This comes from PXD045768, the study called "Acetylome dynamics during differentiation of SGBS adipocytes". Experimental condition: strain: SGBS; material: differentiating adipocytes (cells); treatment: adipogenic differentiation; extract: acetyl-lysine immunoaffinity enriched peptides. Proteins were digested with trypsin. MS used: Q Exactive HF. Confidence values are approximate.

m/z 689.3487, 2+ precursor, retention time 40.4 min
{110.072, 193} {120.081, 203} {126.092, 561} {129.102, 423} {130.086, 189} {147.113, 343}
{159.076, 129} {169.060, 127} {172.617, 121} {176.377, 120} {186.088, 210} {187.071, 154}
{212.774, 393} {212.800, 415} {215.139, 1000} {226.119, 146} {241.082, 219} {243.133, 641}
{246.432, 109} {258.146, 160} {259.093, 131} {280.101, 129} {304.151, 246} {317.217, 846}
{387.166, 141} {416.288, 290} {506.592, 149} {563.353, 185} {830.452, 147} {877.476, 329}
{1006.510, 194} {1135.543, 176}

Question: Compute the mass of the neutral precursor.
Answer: Evaluating 2 × (m/z − 1.00728) gives 1376.683 Da.

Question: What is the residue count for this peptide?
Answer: 11 residues long.

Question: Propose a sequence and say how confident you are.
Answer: LEEEGEQFVK[Acetyl]K - firm

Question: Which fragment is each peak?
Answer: {"120.081": "imm F", "126.092": "imm K(ac)-NH3", "129.102": "y1-H2O+", "130.086": "y1-NH3+", "147.113": "y1+", "159.076": "EG-CO internal", "169.060": "EG-H2O internal", "187.071": "EG internal", "215.139": "a2+", "241.082": "EE-H2O internal", "243.133": "b2+", "259.093": "EE internal", "317.217": "y2+", "416.288": "y3+", "563.353": "y4+", "877.476": "y7+", "1006.510": "y8+", "1135.543": "y9+"}

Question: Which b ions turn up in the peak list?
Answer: b2.

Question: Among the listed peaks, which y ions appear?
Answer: y1, y2, y3, y4, y7, y8 and y9.

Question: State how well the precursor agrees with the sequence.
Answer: Error +0.4 ppm vs. calculated m/z 689.3485.

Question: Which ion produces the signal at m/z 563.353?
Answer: At m/z 563.353 the ion is y4+, which denotes the last 4 residues (FVKK), charge 1+.